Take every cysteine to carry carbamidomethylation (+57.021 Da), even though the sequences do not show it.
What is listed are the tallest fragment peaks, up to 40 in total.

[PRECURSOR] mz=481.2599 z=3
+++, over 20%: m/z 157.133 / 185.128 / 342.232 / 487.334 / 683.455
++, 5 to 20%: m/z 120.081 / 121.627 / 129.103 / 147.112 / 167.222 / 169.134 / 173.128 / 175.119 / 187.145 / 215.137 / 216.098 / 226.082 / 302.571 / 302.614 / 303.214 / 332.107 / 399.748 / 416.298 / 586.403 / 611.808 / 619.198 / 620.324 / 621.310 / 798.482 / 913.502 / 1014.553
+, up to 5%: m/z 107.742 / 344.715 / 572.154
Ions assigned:
m/z 157.133: a2+
m/z 175.119: y1+
m/z 185.128: b2+
m/z 216.098: int(NT)
m/z 303.214: y2+
m/z 332.107: int(TDD)
m/z 342.232: y6++
m/z 399.748: y7++
m/z 416.298: y3+
m/z 487.334: y4+
m/z 586.403: y5+
m/z 620.324: y11-H2O++
m/z 683.455: y6+
m/z 798.482: y7+
m/z 913.502: y8+
m/z 1014.553: y9+
Candidate sequences: {"ALENTDDPVAIKR": "near certain, 99%"}
PTMs: none
Intensity explained: 71%
Bonds covered: 10 of 12
Species: Aspergillus brasiliensis
Observed mass: 1440.758 Da

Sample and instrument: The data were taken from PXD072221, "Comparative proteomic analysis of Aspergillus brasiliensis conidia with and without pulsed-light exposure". Taxon: Aspergillus brasiliensis CBS 101740. Recorded for this sample: strain: CBS 101740; material: conidia; treatment: untreated control; dose: 0 J/cm2. Peptides were generated by digestion with trypsin. Instrument for these spectra: Q Exactive HF.